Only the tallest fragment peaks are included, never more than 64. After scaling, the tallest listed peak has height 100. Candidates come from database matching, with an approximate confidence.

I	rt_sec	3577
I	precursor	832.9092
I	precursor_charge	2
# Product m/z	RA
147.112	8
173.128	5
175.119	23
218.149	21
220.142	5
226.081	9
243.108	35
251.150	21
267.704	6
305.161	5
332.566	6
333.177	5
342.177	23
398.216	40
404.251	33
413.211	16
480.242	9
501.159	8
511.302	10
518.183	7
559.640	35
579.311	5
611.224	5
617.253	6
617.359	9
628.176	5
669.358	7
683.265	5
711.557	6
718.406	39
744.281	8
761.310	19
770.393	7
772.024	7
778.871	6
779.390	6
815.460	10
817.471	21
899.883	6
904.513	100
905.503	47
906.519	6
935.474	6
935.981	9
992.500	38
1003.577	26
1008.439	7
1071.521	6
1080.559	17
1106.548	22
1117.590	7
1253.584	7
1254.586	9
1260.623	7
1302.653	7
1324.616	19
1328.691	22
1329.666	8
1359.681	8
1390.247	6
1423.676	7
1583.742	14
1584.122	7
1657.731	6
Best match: (carb)-TSSDNNVSVTNVSVAK
Probability correct: 0.99
Calculated monoisotopic mass: 1663.8013 Da; Error: +1.5 ppm; Species: Homo sapiens
Annotated peaks:
y9	904.513
y7	718.406
y4	404.251
y10	1003.577
y13-H2O	1328.691
y8	817.471
y2	218.149
b7	761.310
y6	617.359
y1	147.112
y13-NH3	1329.666
b7-NH3	744.281

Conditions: Species of origin: Homo sapiens. The sample: strain: NB4; material: cells; medium: RPMI-1640; method: label-free nanoLC-MS/MS, Q Exactive, Top10 HCD. Proteins were proteolysed with trypsin. Fragmentation: HCD.